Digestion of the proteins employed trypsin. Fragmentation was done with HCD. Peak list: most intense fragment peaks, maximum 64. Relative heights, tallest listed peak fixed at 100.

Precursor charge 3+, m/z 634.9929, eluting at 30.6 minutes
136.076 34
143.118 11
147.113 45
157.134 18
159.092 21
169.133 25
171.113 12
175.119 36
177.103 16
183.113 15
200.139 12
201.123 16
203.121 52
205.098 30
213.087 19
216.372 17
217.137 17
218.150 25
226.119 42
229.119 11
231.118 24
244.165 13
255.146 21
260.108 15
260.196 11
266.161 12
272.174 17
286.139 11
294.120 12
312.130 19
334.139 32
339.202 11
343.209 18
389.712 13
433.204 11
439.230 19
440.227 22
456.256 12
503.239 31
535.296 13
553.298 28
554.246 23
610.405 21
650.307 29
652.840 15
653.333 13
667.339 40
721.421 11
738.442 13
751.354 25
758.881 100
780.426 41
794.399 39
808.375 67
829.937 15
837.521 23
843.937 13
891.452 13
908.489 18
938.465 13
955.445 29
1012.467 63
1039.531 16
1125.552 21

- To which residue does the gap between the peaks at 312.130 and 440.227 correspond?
  The gap comes to 128.097. The residue that fits is lysine (K), residue mass 128.095.

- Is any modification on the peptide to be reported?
  Yes; carbamidomethylation on C14.

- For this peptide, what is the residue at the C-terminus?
  That is arginine (R).

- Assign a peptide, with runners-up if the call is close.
  SSHKIPQLGFGTFC[+57.0215]APR (99%)

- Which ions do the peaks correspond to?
  175.119 (y1), 255.146 (y2-NH3), 272.174 (y2), 294.120 (b3-H2O), 312.130 (b3), 339.202 (internal IPQ), 343.209 (y3), 389.712 (b7(2+)), 440.227 (b4), 503.239 (y4), 535.296 (b5-H2O), 650.307 (y5), 751.354 (y6), 808.375 (y7), 955.445 (y8), 1012.467 (y9), 1125.552 (y10)

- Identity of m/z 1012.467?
  The identity of the m/z 1012.467 peak is y9: the last 9 residues (GFGTFCAPR), charge 1+.